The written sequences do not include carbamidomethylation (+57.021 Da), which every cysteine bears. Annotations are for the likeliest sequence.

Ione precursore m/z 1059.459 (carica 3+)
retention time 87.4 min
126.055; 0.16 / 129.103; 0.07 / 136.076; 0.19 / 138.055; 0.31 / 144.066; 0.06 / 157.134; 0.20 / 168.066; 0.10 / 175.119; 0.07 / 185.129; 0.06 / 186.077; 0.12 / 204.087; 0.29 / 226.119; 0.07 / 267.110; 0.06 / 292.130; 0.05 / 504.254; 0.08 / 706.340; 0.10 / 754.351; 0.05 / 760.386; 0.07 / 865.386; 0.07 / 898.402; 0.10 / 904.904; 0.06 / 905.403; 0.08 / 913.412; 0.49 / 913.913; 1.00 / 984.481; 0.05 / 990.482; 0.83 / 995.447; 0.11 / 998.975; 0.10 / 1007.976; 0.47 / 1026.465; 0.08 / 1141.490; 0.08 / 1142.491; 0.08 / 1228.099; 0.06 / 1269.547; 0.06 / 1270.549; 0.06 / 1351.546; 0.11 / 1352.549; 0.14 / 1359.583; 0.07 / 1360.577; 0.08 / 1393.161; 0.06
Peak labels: {"immonium Y": 136.076, "y1": 175.119, "y6": 504.254, "y8": 754.351, "y10": 898.402, "y18-NH3(2+)": 904.904, "y18-NH3(2+) 13C": 905.403, "y18(2+)": 913.412, "y18(2+) 13C": 913.913, "y11": 1026.465, "y12": 1141.490, "y12 13C": 1142.491, "y13": 1269.547, "y13 13C": 1270.549, "b12": 1351.546, "b12 13C": 1352.549}
Assignment: SSSADYSAYQQYPPAYQQDQGSSYGGGASR [90%]
PTMs: none
Molecular formula: C135H190N38O52
Calculated monoisotopic mass: 3175.3391 Da
Explained intensity: 43%
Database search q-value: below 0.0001
From protein: RRM domain-containing protein (100127018, A0A8R2HPR6)
Neutral mass: 3175.355 Da
Residues whose order the peaks leave open: S1-Y12, P13-Q17, G21-S22, S23-Y24, G25-S29

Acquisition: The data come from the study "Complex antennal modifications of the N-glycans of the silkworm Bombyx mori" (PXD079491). In terms of species, the sample is from Bombyx mori. Sample conditions: extract: HILIC glycopeptide enrichment, trypsin in-solution digest. Digested with trypsin. Instrument: Q Exactive HF, HCD.